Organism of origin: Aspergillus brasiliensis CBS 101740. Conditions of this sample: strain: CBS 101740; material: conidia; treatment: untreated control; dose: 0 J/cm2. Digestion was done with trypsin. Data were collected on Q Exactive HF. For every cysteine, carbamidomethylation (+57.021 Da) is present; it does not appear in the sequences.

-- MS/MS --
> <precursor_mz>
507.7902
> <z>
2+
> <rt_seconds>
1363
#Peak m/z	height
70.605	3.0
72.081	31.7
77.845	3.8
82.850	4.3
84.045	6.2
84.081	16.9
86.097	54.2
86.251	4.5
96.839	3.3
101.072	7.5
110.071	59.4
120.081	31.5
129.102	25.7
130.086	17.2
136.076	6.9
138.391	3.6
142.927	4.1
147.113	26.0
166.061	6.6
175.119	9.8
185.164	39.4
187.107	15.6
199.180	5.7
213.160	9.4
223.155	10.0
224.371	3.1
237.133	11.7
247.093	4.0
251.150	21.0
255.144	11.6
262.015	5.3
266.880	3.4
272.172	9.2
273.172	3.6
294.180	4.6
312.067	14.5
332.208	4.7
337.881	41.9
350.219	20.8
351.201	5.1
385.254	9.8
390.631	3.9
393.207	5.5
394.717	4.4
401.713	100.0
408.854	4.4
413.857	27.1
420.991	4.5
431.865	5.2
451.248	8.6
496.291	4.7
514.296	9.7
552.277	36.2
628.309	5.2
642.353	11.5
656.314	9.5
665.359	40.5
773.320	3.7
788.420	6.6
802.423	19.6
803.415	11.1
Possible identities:
#1 LVHLSNGFK - near certain, 99%
Chemical formula: C47H75N13O12; Calculated mass: 1013.5658 Da; Precursor mass error: +0.0 ppm; Explained intensity: 66%; Cleavages seen: 7 of 8; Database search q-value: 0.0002; Protein match: Fatty acid synthase subunit beta (ASPBRDRAFT_194025, A0A1L9UV02); Protein positions: 1373-1381; Protein's organism: Aspergillus brasiliensis; Measured neutral mass: 1013.566 Da; Order not fixed by the main ion series: S5-N6
Peaks accounted for:
* 147.113 = y1
* 294.180 = y2
* 351.201 = y3
* 552.277 = y5
* 665.359 = y6
* 802.423 = y7
* 401.713 = y7^2+
* 451.248 = y8^2+
* 213.160 = b2
* 350.219 = b3
* 129.102 = y1-18
* 130.086 = y1-17
* 332.208 = b3-18
* 185.164 = a2
* 223.155 = internal HL-28
* 237.133 = internal VH
* 251.150 = internal HL
* 72.081 = V immonium
* 84.081 = K-17 immonium
* 86.097 = L/I immonium
* 110.071 = H immonium
* 120.081 = F immonium